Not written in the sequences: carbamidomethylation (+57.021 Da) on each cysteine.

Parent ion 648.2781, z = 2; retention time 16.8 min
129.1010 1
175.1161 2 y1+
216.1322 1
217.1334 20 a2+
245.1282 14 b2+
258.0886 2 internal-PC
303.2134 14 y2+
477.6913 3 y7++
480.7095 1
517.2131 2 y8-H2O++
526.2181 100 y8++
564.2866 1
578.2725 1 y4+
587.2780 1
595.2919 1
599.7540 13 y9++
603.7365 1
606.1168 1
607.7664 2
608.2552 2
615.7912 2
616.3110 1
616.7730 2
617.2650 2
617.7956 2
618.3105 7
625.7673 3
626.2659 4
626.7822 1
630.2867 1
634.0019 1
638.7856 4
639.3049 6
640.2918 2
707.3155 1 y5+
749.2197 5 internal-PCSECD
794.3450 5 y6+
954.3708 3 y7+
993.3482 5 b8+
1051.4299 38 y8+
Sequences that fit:
1. PFPCSECDKR, high
PTMs: only the fixed ones
Precursor mass error: -1.4 ppm
Explained intensity: 82%
Bonds covered: 8 of 9
Order not fixed by the main ion series: C7-D8

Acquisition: The sample: run type: standard. Ions fragmented via HCD. The sample consists of synthetic peptides.